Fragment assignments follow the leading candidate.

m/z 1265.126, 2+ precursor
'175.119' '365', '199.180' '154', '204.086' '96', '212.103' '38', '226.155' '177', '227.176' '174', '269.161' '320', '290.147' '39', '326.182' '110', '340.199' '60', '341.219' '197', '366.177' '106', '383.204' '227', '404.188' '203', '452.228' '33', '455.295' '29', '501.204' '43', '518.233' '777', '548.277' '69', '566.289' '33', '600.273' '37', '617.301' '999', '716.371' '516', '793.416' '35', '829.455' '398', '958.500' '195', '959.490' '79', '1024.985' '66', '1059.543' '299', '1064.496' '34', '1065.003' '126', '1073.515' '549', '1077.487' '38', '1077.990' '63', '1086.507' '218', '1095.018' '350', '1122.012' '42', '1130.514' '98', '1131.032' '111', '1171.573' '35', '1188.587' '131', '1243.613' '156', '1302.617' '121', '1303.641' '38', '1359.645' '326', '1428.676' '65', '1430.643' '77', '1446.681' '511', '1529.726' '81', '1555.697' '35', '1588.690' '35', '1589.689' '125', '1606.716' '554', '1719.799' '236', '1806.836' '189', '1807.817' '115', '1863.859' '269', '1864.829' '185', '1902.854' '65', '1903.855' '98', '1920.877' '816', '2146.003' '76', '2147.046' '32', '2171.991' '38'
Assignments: 175.12 y1+; 199.18 a2+; 212.10 internal NP; 227.18 b2+; 269.16 internal PK[Carbamyl]; 290.15 y2+; 326.18 internal PK[Carbamyl]G; 341.22 b3+; 383.20 internal NPK[Carbamyl]; 404.19 y3+; 501.20 y4-NH3+; 518.23 y4+; 600.27 y5-NH3+; 617.30 y5+; 716.37 y6+; 793.42 b8-NH3+; 829.46 y7+; 958.50 y8+; 1059.54 y9+; 1086.51 y20-NH3++; 1095.02 y20++; 1188.59 y10+; 1359.65 y12+; 1428.68 y13-H2O+; 1446.68 y13+; 1589.69 y14-NH3+; 1606.72 y14+; 1719.80 y15+; 1806.84 y16+; 1863.86 y17+; 1902.85 y18-H2O+; 1903.86 y18-NH3+; 1920.88 y18+; 2171.99 y20-NH3+
Candidate: IINPK[Carbamyl]GGSLC[Carbamidomethyl]SGNETELVVNNDR (probable)
Modified residues: carbamylation on K5 and carbamidomethylation on C10; Formula: C103H173N33O39S; Intensity explained: 77%; Cleavages seen: 19 of 22; Protein match: Uncharacterized protein (DPMN_089093, A0A9D4KVR5); Species: Dreissena polymorpha; Measured neutral mass: 2528.237 Da; Residues whose order the peaks leave open: P4-K5, G12-N13

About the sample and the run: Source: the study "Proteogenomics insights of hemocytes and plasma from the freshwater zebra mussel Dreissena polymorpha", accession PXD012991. Species of origin: Dreissena polymorpha. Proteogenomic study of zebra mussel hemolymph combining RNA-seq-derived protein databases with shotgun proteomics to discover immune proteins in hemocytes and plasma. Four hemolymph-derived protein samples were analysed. The sample was digested using trypsin. Acquired on Q Exactive.